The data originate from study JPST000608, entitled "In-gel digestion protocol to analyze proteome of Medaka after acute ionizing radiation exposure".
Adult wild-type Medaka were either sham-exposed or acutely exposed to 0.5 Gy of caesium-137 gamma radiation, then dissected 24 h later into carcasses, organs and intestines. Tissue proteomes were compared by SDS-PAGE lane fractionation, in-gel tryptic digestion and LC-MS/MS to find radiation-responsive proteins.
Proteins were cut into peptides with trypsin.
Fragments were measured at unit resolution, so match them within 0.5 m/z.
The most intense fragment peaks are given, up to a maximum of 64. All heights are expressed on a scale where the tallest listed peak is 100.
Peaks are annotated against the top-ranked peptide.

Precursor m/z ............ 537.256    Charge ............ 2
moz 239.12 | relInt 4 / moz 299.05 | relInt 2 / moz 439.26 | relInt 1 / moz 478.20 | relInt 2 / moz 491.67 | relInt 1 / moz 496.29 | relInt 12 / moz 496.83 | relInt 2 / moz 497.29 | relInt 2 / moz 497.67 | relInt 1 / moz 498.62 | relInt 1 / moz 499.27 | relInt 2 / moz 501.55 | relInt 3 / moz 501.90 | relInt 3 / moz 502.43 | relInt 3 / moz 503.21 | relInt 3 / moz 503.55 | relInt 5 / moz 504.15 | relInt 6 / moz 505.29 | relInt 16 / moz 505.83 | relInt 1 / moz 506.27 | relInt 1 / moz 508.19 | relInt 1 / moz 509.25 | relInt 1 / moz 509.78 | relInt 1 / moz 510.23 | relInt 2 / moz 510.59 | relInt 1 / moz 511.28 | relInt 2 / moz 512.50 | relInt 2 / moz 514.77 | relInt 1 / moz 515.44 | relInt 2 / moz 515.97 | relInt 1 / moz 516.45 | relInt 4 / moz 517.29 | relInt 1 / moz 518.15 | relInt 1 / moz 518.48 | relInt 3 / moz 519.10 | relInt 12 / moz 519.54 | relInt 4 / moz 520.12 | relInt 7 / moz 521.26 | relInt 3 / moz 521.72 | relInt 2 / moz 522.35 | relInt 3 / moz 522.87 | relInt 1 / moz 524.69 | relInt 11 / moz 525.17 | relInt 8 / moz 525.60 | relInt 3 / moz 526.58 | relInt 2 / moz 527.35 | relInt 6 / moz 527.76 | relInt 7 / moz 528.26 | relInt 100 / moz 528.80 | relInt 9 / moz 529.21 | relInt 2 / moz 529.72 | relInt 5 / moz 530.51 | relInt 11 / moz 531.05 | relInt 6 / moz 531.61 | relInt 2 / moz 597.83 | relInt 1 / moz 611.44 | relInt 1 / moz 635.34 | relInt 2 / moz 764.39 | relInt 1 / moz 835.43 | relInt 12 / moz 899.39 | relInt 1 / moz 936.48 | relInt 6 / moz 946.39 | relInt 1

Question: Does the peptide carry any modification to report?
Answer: Yes (oxidation on M5).

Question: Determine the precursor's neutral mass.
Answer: A neutral mass of 1072.497 Da follows from (m/z − 1.00728) × 2.

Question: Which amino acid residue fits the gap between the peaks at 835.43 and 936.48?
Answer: Taking the difference yields 101.05, in agreement with threonine (T), residue mass 101.05.

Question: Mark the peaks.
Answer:
635.34	y5
835.43	y7
936.48	y8
239.12	b2
528.26	precursor-H2O(2+)

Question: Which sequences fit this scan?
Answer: HTAEM[Oxidation]EALR - fairly high, 95%

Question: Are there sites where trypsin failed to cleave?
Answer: Missed sites: 0.

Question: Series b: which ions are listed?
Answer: b2.

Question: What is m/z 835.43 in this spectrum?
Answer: The signal at m/z 835.43 is annotated y7: the last 7 residues (AEMEALR), charge 1+.